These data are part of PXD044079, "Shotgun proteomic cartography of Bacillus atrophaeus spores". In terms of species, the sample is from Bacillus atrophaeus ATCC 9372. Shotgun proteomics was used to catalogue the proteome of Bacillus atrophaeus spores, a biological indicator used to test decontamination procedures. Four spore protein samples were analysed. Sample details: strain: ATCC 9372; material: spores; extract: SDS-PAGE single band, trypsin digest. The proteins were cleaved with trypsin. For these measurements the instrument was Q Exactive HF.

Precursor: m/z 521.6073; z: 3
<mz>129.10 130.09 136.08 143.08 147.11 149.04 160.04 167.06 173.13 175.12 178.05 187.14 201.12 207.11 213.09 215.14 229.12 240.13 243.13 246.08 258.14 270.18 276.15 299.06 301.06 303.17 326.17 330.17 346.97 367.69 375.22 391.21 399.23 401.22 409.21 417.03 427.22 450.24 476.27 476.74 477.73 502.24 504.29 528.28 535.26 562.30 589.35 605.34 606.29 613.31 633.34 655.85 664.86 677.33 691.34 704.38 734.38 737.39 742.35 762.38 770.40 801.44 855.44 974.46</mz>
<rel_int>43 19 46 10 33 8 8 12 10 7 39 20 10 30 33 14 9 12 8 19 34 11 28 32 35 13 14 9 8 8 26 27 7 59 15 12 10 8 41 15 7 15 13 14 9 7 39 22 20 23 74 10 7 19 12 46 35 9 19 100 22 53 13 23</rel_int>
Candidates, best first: {"AYRLEEPDLTVEK": "99%"}
Molecular formula: C69H111N17O24
Mass error: +0.8 ppm
Matched intensity: 69%
Organism: Bacillus atrophaeus
Interpreted peaks: 129.10 (y1-H2O), 130.09 (y1-NH3), 136.08 (Imm-Y), 147.11 (y1), 173.13 (TV-CO internal), 187.14 (LT-CO internal), 201.12 (TV internal), 207.11 (a2), 213.09 (PD internal), 215.14 (LT internal), 229.12 (DL internal), 243.13 (LE internal), 258.14 (y2-H2O), 276.15 (y2), 326.17 (PDL internal), 330.17 (DLT internal), 375.22 (y3), 391.21 (b3), 401.22 (y7 2+), 427.22 (PDLT internal), 476.27 (y4), 504.29 (b4), 528.28 (RLEE internal), 562.30 (YRLE internal), 589.35 (y5), 605.34 (a5), 633.34 (b5), 655.85 (y11-H2O 2+), 664.86 (y11 2+), 704.38 (y6), 734.38 (a6), 737.39 (y12-H2O 2+), 762.38 (b6), 801.44 (y7), 974.46 (b8)
Another precursor seems to contribute: ASGKPLSELAAEMQK (3+), giving 535.26 (y4), 606.29 (y5), 677.33 (y6), 770.40 (b8)